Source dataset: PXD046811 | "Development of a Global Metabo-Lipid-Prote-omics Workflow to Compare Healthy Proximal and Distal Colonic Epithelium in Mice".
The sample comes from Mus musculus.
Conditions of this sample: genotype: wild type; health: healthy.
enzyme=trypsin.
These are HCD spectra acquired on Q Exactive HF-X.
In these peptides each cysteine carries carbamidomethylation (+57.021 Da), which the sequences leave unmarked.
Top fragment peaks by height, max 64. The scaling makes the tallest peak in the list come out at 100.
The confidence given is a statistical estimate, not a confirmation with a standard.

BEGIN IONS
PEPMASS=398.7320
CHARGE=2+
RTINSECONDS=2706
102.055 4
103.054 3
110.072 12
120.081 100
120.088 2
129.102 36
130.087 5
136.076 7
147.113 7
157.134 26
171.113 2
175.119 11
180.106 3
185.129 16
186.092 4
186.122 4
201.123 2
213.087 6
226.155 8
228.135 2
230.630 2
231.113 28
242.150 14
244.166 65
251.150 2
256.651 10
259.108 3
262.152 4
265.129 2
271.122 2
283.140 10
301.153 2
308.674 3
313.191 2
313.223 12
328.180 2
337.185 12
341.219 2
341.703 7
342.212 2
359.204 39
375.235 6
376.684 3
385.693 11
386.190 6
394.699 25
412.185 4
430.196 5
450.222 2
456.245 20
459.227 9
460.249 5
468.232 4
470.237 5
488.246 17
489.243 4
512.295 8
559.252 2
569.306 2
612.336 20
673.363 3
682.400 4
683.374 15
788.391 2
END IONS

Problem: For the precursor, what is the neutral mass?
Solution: 795.449 Da = 2 × (m/z − 1.00728).

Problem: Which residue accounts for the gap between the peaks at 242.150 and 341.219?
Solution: For a gap of 99.069, the match is valine (V), with residue mass 99.068.

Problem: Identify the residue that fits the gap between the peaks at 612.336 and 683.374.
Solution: The interval measures 71.038 and matches alanine (A), residue mass 71.037.

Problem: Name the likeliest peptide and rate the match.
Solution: LAGVPDPK
How sure: near certain, 99%

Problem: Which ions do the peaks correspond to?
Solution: 129.10 y1-H2O | 130.09 y1-NH3 | 147.11 y1 | 157.13 a2 | 185.13 b2 | 226.16 y2-H2O | 228.14 int. AGV | 242.15 b3 | 244.17 y2 | 313.22 a4 | 341.22 b4 | 456.25 y4 | 612.34 y6 | 683.37 y7

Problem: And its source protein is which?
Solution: Glycerol-3-phosphate phosphatase (Pgp, Q8CHP8), residues 113 to 120.

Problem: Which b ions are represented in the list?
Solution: b2, b3 and b4.

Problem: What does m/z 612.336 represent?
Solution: The ion y6 accounts for m/z 612.336: the last 6 residues (GVPDPK), charge 1+.

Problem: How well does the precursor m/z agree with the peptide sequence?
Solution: Calc. m/z 398.7318, error +0.5 ppm.